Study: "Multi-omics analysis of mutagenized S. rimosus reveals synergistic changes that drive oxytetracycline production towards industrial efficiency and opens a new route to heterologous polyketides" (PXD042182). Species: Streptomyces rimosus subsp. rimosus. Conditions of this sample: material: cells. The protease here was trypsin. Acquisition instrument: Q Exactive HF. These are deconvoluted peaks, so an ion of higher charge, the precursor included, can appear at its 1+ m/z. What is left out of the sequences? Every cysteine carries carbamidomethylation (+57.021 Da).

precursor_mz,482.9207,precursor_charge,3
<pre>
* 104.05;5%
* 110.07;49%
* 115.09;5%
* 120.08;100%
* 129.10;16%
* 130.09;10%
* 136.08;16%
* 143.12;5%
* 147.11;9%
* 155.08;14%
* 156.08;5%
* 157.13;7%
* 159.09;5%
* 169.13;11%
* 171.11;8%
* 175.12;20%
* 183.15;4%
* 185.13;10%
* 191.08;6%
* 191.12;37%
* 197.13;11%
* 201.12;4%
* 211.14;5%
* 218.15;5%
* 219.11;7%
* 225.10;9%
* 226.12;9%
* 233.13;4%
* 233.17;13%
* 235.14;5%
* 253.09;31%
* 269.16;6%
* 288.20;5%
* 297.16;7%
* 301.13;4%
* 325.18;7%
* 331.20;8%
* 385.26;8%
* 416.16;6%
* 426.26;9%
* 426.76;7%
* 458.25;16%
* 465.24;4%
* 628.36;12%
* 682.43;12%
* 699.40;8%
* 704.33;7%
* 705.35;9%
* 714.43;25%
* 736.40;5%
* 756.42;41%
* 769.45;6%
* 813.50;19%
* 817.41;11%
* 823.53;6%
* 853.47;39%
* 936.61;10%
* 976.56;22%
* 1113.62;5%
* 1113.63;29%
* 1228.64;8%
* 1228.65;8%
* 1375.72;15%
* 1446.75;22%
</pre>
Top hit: AFDHYVNLRPSK
Confidence: confident
Mass error: -0.9 ppm; Backbone bonds with an ion: 8 of 11; Protein: 3-isopropylmalate dehydrogenase (leuB, A0ABY3Z2S9); Position in protein: 96-107; Taxon: Streptomyces rimosus; Neutral mass: 1445.740 Da; Termini: one end was not made by the enzyme; Order not fixed by the main ion series: N7-R9, P10-S11
Peak identities:
<pre>
* 104.05;5% unknown
* 110.07;49% H immonium
* 115.09;5% unknown
* 120.08;100% F immonium
* 129.10;16% y1-H2O+
* 130.09;10% y1-NH3+
* 136.08;16% Y immonium
* 143.12;5% unknown
* 147.11;9% y1+
* 155.08;14% unknown
* 156.08;5% unknown
* 157.13;7% unknown
* 159.09;5% unknown
* 169.13;11% unknown
* 171.11;8% unknown
* 175.12;20% unknown
* 183.15;4% unknown
* 185.13;10% unknown
* 191.08;6% unknown
* 191.12;37% a2+
* 197.13;11% unknown
* 201.12;4% unknown
* 211.14;5% unknown
* 218.15;5% unknown
* 219.11;7% b2+
* 225.10;9% unknown
* 226.12;9% unknown
* 233.13;4% unknown
* 233.17;13% unknown
* 235.14;5% y4-H2O++
* 253.09;31% unknown
* 269.16;6% unknown
* 288.20;5% unknown
* 297.16;7% unknown
* 301.13;4% unknown
* 325.18;7% unknown
* 331.20;8% y3+
* 385.26;8% unknown
* 416.16;6% internal-DHY
* 426.26;9% unknown
* 426.76;7% unknown
* 458.25;16% unknown
* 465.24;4% unknown
* 628.36;12% unknown
* 682.43;12% unknown
* 699.40;8% unknown
* 704.33;7% unknown
* 705.35;9% unknown
* 714.43;25% y6+
* 736.40;5% unknown
* 756.42;41% unknown
* 769.45;6% unknown
* 813.50;19% y7+
* 817.41;11% unknown
* 823.53;6% unknown
* 853.47;39% unknown
* 936.61;10% unknown
* 976.56;22% y8+
* 1113.62;5% y9+
* 1113.63;29% unknown
* 1228.64;8% unknown
* 1228.65;8% y10+
* 1375.72;15% y11+
* 1446.75;22% precursor+
</pre>